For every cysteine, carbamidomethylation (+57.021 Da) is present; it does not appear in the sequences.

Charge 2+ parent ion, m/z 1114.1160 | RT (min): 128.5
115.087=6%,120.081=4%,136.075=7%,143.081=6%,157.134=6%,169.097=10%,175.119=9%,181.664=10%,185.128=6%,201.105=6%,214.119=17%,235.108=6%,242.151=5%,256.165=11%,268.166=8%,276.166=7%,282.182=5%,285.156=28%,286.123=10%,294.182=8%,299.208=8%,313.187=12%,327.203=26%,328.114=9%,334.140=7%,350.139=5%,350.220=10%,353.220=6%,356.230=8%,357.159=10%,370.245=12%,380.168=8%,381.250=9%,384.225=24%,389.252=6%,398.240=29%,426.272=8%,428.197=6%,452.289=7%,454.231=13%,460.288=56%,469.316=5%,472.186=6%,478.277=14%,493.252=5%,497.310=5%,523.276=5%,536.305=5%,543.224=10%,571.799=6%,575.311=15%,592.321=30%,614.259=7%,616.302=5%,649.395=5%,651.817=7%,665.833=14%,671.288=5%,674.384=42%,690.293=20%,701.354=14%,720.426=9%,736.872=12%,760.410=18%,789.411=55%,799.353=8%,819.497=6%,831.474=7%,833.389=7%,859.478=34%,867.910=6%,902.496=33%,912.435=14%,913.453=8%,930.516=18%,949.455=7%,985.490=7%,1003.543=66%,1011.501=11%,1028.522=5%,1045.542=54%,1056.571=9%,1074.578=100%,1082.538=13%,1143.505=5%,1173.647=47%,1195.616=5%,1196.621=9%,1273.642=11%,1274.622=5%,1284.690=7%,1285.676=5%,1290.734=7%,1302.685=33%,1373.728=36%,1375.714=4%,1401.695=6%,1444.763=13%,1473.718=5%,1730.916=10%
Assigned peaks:
* 294.182 = y2+ +FK
* 536.305 = y4+ +IE
* 649.395 = y5+ +I
* 720.426 = y6+ +A
* 819.497 = y7+ +V
* 1290.734 = y11+
* 1730.916 = y15+
* 143.081 = b2+ +AA
* 214.119 = b3+ +A
* 327.203 = b4+ +I
* 398.240 = b5+ +A
* 497.310 = b6+ +V
* 115.087 = a2+
* 299.208 = a4+
* 370.245 = a5+
* 469.316 = a6+
* 120.081 = imm(F)
Putative IDs:
#1 AAAIAVPDDITEQLVAIIEFK | 90%
Modifications: none
Calculated mass: 2226.2148 Da
Mass error: +1.2 ppm
Matched intensity: 12%
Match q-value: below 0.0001
Protein: Long-chain-fatty-acid--AMP ligase FadD26 (fadD26, P9WQ43)
Position in protein: 491-511
Species: Mycobacterium tuberculosis
Looks chimeric with: VLHQNPAVADPMGAAFDYAAEVATIDVDALTR, 3+, precursor 1114.56. Ions: y1+ 175.119, y2+ 276.166, b3+ 350.220, y3+ 389.252, y4+ 460.288, b4+ 478.277, y5+ 575.311, b5+ 592.321, y6+ 674.384, b7+ 760.410, y7+ 789.411, b8+ 859.478, y8+ 902.496, b9+ 930.516, y9+ 1003.543, b10+ 1045.542, y10+ 1074.578, y11+ 1173.647, b12+ 1273.642, y12+ 1302.685, y13+ 1373.728, b14+ 1401.695, y14+ 1444.763

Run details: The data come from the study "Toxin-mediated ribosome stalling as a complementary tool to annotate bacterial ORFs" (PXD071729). Species of origin: Mycobacterium tuberculosis H37Rv. Protease for the digest: trypsin. Note that the instrument was Orbitrap Eclipse.